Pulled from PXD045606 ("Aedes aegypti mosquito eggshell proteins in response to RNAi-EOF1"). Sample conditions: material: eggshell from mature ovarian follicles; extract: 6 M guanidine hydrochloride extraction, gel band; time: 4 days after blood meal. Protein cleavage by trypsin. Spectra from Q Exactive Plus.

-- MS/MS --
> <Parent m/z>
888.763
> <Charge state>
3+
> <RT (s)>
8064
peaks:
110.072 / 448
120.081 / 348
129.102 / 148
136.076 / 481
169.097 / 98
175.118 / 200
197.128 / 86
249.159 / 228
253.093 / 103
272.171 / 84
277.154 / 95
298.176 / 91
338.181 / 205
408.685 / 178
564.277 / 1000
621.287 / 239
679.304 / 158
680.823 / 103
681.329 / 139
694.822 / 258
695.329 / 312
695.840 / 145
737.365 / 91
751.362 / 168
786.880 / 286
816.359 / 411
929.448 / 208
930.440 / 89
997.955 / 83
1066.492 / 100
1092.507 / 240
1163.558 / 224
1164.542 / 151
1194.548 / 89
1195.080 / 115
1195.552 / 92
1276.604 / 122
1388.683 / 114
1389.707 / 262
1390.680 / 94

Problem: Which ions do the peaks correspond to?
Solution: 175.118 (y1+ +R), 338.181 (y2+ +Y), 564.277 (y4+ +PE), 679.304 (y5+ +D), 816.359 (y6+ +H), 408.685 (y6++), 929.448 (y7+ +I), 1092.507 (y8+ +Y), 1194.548 (y20++), 277.154 (b2+ +LY), 621.287 (b11++), 694.822 (b12++ +F), 751.362 (b13++ +L), 786.880 (b14++ +A), 249.159 (a2+), 253.093 (internal-HD), 110.072 (imm(H)), 120.081 (imm(F)), 136.076 (imm(Y)), 695.329 (b12++ 13C)

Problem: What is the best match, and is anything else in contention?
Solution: LYGSLHNFGHDFLAYIHDPEYR - 0.90

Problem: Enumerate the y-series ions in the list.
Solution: y1, y2, y4, y5, y6, y7, y8 and y20.

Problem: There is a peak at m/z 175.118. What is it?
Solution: m/z 175.118 is labelled y1+, which refers to the last residue (R), charge 1+.

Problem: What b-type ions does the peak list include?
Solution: b2, b11, b12, b13 and b14.

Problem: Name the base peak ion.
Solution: At m/z 564.277: y4+, corresponding to the last 4 residues (PEYR), charge 1+.